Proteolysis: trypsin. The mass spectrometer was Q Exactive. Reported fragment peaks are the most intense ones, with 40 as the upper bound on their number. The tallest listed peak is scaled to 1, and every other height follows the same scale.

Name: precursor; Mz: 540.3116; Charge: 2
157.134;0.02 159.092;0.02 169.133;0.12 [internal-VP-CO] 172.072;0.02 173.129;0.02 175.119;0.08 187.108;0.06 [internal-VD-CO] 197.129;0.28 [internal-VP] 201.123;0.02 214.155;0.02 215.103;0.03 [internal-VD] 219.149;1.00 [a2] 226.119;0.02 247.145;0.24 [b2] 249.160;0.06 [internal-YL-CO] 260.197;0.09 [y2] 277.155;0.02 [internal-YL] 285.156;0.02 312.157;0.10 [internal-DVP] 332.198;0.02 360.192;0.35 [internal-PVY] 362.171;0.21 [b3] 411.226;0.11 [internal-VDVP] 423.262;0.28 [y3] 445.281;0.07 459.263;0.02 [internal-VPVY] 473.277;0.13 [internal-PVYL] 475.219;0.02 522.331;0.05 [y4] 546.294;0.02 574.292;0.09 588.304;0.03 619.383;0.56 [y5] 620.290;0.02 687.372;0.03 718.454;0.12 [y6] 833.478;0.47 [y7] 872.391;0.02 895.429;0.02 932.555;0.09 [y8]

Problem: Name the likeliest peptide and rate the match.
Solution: FVDVPVYLK - high, 99%

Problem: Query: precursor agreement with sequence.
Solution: The theoretical value, m/z 540.3104, yields a relative error of +2.2 ppm.

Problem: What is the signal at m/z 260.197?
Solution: The ion at m/z 260.197 is y2, corresponding to the last 2 residues (LK), charge 1+.